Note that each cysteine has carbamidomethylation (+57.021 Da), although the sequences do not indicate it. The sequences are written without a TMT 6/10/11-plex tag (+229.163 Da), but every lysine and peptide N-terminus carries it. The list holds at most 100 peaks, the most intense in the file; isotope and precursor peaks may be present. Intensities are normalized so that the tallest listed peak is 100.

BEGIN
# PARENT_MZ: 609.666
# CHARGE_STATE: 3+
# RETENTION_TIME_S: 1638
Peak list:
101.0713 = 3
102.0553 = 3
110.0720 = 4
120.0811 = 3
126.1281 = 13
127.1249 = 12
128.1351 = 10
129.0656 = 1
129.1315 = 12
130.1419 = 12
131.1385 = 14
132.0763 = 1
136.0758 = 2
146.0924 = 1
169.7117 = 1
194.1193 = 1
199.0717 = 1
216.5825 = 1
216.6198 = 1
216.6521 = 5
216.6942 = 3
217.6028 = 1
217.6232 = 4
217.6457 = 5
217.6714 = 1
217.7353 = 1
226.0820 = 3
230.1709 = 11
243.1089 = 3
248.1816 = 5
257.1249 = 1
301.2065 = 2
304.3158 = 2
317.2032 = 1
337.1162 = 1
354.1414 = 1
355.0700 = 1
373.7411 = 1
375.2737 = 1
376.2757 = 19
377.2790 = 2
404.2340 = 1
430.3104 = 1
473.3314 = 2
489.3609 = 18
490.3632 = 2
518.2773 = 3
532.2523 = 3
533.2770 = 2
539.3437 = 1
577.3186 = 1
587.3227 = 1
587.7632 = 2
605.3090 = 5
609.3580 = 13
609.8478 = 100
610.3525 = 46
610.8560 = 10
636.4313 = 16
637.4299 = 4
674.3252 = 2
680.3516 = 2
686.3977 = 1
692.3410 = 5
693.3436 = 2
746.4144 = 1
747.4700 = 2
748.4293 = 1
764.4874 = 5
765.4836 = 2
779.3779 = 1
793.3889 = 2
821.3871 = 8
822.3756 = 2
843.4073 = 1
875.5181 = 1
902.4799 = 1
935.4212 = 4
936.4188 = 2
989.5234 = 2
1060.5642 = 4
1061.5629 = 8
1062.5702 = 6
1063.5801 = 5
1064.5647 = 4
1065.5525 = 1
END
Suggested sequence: SSNSSENQQFLK
Confidence in the match: 90%
Alternative assignments: none close
Chemical formula: C72[13C]8H129N19[15N]2O27
Share of listed intensity explained: 42%
Bond coverage: 11 of 11
Source protein: MAP kinase-activating death domain protein (Madd, O08873)
Location: 914-925
Organism: Rattus norvegicus
Order taken from the database: none
Labelled peaks:
m/z 376.2757: y1
m/z 489.3609: y2
m/z 636.4313: y3
m/z 764.4874: y4
m/z 317.2032: b1
m/z 404.2340: b2
m/z 518.2773: b3
m/z 605.3090: b4
m/z 692.3410: b5
m/z 821.3871: b6
m/z 935.4212: b7
m/z 875.5181: y5-NH3
m/z 674.3252: b5-H2O
m/z 577.3186: a4
m/z 793.3889: a6
m/z 243.1089: NQ internal
m/z 257.1249: QQ internal
m/z 101.0713: immonium Q
m/z 102.0553: immonium E
m/z 120.0811: immonium F
m/z 230.1709: intact tag
m/z 126.1281: reporter ion
m/z 127.1249: reporter ion
m/z 128.1351: reporter ion
m/z 129.1315: reporter ion
m/z 130.1419: reporter ion
m/z 131.1385: reporter ion
m/z 377.2790: y1 M+1
m/z 490.3632: y2 M+1
m/z 637.4299: y3 M+1
m/z 693.3436: b5 M+1
m/z 765.4836: y4 M+1
m/z 936.4188: b7 M+1

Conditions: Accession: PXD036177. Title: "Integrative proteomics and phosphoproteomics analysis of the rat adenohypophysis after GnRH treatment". The sample material stems from Rattus norvegicus. Sample details: material: adenohypophysis; multiplexed conditions: negative control and GnRH (gonadorelin) treated. Digest: trypsin. Precursors were fragmented using HCD; instrument: Q Exactive HF.